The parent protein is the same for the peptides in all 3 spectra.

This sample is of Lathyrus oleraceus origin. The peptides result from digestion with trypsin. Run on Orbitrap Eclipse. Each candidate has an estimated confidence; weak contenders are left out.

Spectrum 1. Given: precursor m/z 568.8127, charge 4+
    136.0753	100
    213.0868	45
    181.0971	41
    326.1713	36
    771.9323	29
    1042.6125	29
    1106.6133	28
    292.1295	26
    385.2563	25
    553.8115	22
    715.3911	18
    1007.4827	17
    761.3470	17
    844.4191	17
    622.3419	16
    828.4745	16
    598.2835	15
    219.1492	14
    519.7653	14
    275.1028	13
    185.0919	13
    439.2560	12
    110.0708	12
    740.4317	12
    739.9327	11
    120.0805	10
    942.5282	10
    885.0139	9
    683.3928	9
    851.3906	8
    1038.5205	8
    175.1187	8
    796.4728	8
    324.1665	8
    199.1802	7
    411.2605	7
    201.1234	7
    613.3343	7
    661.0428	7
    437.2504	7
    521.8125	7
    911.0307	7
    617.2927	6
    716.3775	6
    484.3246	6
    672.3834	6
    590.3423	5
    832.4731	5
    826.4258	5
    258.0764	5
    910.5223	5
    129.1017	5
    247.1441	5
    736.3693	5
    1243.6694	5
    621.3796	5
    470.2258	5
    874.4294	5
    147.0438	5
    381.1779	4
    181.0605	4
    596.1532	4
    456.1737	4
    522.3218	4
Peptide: YQPDIIISVHPLM(ox)QHVPLR (0.99)
Ion assignments:
    136.0753	100 Imm-Y
    213.0868	45 int. PD
    181.0971	41 none
    326.1713	36 int. PDI
    771.9323	29 y13++
    1042.6125	29 y9-CH4SO
    1106.6133	28 y9
    292.1295	26 b2
    385.2563	25 y3
    553.8115	22 y9++
    715.3911	18 y12++
    1007.4827	17 none
    761.3470	17 none
    844.4191	17 none
    622.3419	16 y10++
    828.4745	16 y14++
    598.2835	15 none
    219.1492	14 none
    519.7653	14 none
    275.1028	13 b2-NH3
    185.0919	13 int. PD-CO
    439.2560	12 int. PDII
    110.0708	12 Imm-H
    740.4317	12 y13-CH4SO++ 13C
    739.9327	11 y13-CH4SO++
    120.0805	10 none
    942.5282	10 y16++
    885.0139	9 y15++
    683.3928	9 y12-CH4SO++
    851.3906	8 none
    1038.5205	8 none
    175.1187	8 y1
    796.4728	8 y14-CH4SO++
    324.1665	8 int. SVH
    199.1802	7 none
    411.2605	7 none
    201.1234	7 int. IS
    613.3343	7 none
    661.0428	7 y17+++
    437.2504	7 int. ISVH
    521.8125	7 y9-CH4SO++
    911.0307	7 none
    617.2927	6 b5
    716.3775	6 none
    484.3246	6 y4
    672.3834	6 none
    590.3423	5 y15+++
    832.4731	5 y7-CH4SO
    826.4258	5 b14++
    258.0764	5 none
    910.5223	5 none
    129.1017	5 none
    247.1441	5 none
    736.3693	5 none
    1243.6694	5 y10
    621.3796	5 y5
    470.2258	5 none
    874.4294	5 none
    147.0438	5 none
    381.1779	4 none
    181.0605	4 none
    596.1532	4 none
    456.1737	4 none
    522.3218	4 none

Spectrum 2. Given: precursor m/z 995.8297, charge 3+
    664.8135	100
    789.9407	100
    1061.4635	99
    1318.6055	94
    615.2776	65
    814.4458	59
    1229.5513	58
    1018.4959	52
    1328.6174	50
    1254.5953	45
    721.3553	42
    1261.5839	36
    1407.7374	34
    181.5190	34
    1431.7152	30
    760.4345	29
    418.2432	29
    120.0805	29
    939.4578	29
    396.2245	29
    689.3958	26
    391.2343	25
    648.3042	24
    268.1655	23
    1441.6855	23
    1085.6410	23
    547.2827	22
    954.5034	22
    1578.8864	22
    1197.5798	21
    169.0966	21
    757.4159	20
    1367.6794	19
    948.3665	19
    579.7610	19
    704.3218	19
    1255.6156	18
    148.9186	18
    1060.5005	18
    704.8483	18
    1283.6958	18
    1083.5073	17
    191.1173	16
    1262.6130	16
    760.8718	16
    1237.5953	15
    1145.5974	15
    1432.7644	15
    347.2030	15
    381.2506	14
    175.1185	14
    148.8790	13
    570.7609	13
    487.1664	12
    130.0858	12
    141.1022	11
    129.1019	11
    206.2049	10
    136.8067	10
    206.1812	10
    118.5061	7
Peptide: RDLGM(ox)DEDLPAVLLIGGGEGM(ox)GPIEATAR (0.99)
Ion assignments:
    664.8135	100 b12++
    789.9407	100 none
    1061.4635	99 b9
    1318.6055	94 y14
    615.2776	65 b11++
    814.4458	59 y8
    1229.5513	58 b11
    1018.4959	52 y10
    1328.6174	50 b12
    1254.5953	45 none
    721.3553	42 b13++
    1261.5839	36 y13
    1407.7374	34 none
    181.5190	34 none
    1431.7152	30 y15
    760.4345	29 none
    418.2432	29 y4
    120.0805	29 none
    939.4578	29 none
    396.2245	29 none
    689.3958	26 none
    391.2343	25 none
    648.3042	24 none
    268.1655	23 int. PAV
    1441.6855	23 b13
    1085.6410	23 none
    547.2827	22 y5
    954.5034	22 y20-NH3++
    1578.8864	22 none
    1197.5798	21 y13-CH4SO
    169.0966	21 int. PA
    757.4159	20 y7
    1367.6794	19 none
    948.3665	19 b8
    579.7610	19 b10++
    704.3218	19 none
    1255.6156	18 none
    148.9186	18 none
    1060.5005	18 none
    704.8483	18 none
    1283.6958	18 none
    1083.5073	17 none
    191.1173	16 none
    1262.6130	16 none
    760.8718	16 none
    1237.5953	15 none
    1145.5974	15 none
    1432.7644	15 none
    347.2030	15 y3
    381.2506	14 int. LPAV
    175.1185	14 y1
    148.8790	13 none
    570.7609	13 b10-H2O++
    487.1664	12 none
    130.0858	12 none
    141.1022	11 int. PA-CO
    129.1019	11 none
    206.2049	10 none
    136.8067	10 none
    206.1812	10 none
    118.5061	7 none

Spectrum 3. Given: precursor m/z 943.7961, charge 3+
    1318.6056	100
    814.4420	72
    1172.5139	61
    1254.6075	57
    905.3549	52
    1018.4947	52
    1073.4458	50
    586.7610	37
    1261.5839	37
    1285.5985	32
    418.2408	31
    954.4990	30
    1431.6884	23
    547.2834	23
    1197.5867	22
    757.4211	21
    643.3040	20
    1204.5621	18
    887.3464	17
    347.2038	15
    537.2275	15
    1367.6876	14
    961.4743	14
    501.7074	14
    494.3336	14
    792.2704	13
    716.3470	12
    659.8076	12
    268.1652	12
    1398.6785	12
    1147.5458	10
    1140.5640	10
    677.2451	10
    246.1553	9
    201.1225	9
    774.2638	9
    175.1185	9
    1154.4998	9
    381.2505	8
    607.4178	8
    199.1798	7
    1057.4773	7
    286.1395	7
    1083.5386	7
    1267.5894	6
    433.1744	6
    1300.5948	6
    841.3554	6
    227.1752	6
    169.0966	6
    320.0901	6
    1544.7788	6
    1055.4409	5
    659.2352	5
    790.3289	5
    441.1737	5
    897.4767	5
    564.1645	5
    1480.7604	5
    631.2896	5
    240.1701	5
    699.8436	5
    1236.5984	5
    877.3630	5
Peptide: DLGM(ox)DEDLPAVLLIGGGEGM(ox)GPIEATAR (0.99)
Ion assignments:
    1318.6056	100 y14
    814.4420	72 y8
    1172.5139	61 b11
    1254.6075	57 y14-CH4SO
    905.3549	52 b8
    1018.4947	52 y10
    1073.4458	50 b10
    586.7610	37 none
    1261.5839	37 y13
    1285.5985	32 b12
    418.2408	31 y4
    954.4990	30 y20-NH3++
    1431.6884	23 y15
    547.2834	23 y5
    1197.5867	22 y13-CH4SO
    757.4211	21 y7
    643.3040	20 none
    1204.5621	18 y12
    887.3464	17 b8-H2O
    347.2038	15 y3
    537.2275	15 none
    1367.6876	14 y15-CH4SO
    961.4743	14 y9
    501.7074	14 none
    494.3336	14 int. PAVLL
    792.2704	13 b7
    716.3470	12 y15++
    659.8076	12 y14++
    268.1652	12 int. PAV
    1398.6785	12 b13
    1147.5458	10 y11
    1140.5640	10 y12-CH4SO
    677.2451	10 b6
    246.1553	9 y2
    201.1225	9 a2
    774.2638	9 b7-H2O
    175.1185	9 y1
    1154.4998	9 b11-H2O
    381.2505	8 int. LPAV
    607.4178	8 int. PAVLLI
    199.1798	7 int. LL-CO
    1057.4773	7 none
    286.1395	7 b3
    1083.5386	7 y11-CH4SO
    1267.5894	6 b12-H2O
    433.1744	6 b4
    1300.5948	6 y14-H2O
    841.3554	6 b8-CH4SO
    227.1752	6 int. LL
    169.0966	6 int. PA
    320.0901	6 int. GM(ox)D
    1544.7788	6 y16
    1055.4409	5 b10-H2O
    659.2352	5 b6-H2O
    790.3289	5 none
    441.1737	5 none
    897.4767	5 y9-CH4SO
    564.1645	5 none
    1480.7604	5 none
    631.2896	5 y13++
    240.1701	5 none
    699.8436	5 none
    1236.5984	5 none
    877.3630	5 a8

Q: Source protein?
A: monogalactosyldiacylglycerol synthase (KIW84_060695, A0A9D4W2X5, Pisum sativum).

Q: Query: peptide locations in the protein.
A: YQPDIIISVHPLMQHVPLR (244-262), RDLGMDEDLPAVLLIGGGEGMGPIEATAR (341-369), DLGMDEDLPAVLLIGGGEGMGPIEATAR (342-369).

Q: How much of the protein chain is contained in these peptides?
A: The protein has 533 residues and they cover 48 of them (9%).